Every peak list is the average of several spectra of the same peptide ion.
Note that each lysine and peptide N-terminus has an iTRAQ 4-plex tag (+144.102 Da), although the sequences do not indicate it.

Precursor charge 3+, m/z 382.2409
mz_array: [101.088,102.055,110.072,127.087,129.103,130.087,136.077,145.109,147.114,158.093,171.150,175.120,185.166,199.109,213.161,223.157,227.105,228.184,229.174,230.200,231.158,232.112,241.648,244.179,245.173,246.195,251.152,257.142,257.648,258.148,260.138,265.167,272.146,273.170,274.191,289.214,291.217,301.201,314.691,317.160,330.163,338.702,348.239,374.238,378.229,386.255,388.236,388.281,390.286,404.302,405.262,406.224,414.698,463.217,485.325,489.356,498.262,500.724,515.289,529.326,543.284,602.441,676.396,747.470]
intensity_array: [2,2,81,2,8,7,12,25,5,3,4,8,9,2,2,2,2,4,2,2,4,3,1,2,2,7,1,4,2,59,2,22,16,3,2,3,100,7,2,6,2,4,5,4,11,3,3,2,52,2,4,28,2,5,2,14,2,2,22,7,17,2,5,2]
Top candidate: NFHLVVK
Conf.: almost certain
Chemical formula: C49[13C]6H89N13[15N]2O11
Backbone bonds with an ion: 5 of 6
Assignments: 110.072 = imm. H; 145.109 = intact tag; 185.166 = internal LV-CO; 213.161 = internal LV; 223.157 = internal HL-CO; 231.158 = a1; 251.152 = internal HL; 272.146 = b3^2+; 274.191 = y1-NH3; 291.217 = y1; 390.286 = y2; 406.224 = b2; 489.356 = y3; 515.289 = a3; 543.284 = b3; 602.441 = y4

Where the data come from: The sample under study is from Plasmodium falciparum. Peptide fragmentation: HCD.